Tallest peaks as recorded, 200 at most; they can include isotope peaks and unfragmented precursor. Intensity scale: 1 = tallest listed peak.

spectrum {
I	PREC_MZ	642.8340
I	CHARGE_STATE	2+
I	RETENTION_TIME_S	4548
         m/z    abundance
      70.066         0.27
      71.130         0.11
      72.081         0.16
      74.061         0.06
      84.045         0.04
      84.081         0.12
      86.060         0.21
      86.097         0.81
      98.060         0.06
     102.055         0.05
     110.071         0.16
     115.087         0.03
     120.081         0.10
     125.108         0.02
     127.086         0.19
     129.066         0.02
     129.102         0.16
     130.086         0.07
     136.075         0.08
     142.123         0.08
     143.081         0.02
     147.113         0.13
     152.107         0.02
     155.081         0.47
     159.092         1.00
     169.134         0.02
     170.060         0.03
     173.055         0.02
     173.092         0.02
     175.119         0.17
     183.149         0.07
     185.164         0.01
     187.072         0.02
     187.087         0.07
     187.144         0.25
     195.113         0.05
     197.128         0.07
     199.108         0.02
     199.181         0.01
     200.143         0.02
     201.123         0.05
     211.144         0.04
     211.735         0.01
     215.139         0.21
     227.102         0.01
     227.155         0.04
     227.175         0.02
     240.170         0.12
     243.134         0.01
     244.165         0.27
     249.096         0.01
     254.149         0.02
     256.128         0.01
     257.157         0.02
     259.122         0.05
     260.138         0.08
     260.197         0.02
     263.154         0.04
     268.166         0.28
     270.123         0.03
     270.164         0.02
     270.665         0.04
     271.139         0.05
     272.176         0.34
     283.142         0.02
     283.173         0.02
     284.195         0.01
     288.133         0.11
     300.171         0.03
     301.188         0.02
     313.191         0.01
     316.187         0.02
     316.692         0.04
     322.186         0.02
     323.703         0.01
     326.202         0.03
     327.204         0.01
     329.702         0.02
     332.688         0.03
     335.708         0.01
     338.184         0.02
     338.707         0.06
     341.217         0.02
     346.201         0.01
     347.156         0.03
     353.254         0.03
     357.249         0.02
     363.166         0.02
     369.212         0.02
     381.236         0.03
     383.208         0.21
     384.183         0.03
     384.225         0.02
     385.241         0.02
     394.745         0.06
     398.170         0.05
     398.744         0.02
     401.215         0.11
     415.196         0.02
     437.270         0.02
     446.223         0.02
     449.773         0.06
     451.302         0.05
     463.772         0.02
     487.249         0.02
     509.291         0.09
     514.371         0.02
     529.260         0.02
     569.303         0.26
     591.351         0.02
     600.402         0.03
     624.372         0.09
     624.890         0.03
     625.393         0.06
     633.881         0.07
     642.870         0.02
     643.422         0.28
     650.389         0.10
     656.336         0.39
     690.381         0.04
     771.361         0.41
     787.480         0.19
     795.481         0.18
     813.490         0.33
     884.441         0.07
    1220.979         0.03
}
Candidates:
1) LTWIDSPAPER, probability 99%
Mods: none
Molecular formula: C58H89N15O18
Precursor mass error: +1.9 ppm
Bonds covered: 6 of 10
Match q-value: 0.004
Protein match: Retrotransposon-like protein 1 (RTL1, A6NKG5)
Residues: 379-389
Order taken from the database: L1-T2, P7-E10
Interpreted peaks: 175.119 y1 | 569.303 y5 | 656.336 y6 | 771.361 y7 | 215.139 b2 | 401.215 b3 | 384.183 y3-NH3 | 197.128 b2-H2O | 383.208 b3-H2O | 187.144 a2 | 199.108 internal PE-CO | 227.102 internal PE | 256.128 internal SPA | 260.138 internal TW-CO | 270.123 internal TW-H2O | 272.176 internal WI-CO | 288.133 internal TW | 300.171 internal WI | 415.196 internal WID | 70.066 imm(P) | 74.061 imm(T) | 84.045 imm(E-H2O) | 86.097 imm(L/I) | 102.055 imm(E) | 159.092 imm(W)

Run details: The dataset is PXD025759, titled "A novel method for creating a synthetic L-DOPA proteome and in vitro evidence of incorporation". Sample organism: Homo sapiens. Experimental condition: strain: SH-SY5Y; material: cell lysate tryptic digest (pooled, untreated cells); treatment: tyrosinase conversion; dose: tyrosinase:peptide 2:1. Peptides were generated by digestion with trypsin. Spectra were acquired on Q Exactive.